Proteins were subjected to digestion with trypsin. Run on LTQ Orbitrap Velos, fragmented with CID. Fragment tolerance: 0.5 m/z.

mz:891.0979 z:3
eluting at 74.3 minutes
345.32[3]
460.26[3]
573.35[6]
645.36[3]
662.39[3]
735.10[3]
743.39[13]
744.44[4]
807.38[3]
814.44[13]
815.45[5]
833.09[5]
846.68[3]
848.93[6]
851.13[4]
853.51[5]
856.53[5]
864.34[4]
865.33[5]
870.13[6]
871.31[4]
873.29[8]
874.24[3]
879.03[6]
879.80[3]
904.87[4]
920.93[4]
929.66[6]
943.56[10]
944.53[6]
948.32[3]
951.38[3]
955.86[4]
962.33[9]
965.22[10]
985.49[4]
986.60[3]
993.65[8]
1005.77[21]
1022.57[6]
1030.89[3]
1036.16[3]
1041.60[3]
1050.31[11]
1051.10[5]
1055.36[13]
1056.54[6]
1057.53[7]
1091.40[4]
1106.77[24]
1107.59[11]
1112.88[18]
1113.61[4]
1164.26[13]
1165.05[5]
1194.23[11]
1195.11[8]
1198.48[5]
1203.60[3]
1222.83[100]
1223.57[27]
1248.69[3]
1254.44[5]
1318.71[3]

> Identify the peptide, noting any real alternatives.
  NIGYDVSDDKFVDM[Oxidation]LEAGIIDPTK: near certain

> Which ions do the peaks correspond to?
y3 345.32
y4 460.26
y5 573.35
b6-NH3 645.36
b6 662.39
y7 743.39
y7+i 744.44
y8 814.44
y8+i 815.45
b8 864.34
y9 943.56
y9+i 944.53
b9-NH3 or y17(2+) 962.33
b17(2+) 965.22
y18(2+) 1005.77
b19(2+) 1050.31
y19(2+) 1055.36
b20(2+) 1106.77
y20(2+) 1112.88
b21(2+) 1164.26
y21(2+) 1194.23
y11 1203.60
y22(2+) 1222.83
y12 1318.71

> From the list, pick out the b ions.
b6, b8, b17, b19, b20 and b21.

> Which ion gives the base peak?
m/z 1222.83 is identified as y22(2+), representing the last 22 residues (GYDVSDDKFVDMLEAGIIDPTK), charge 2+.

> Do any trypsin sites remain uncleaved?
1, after K10.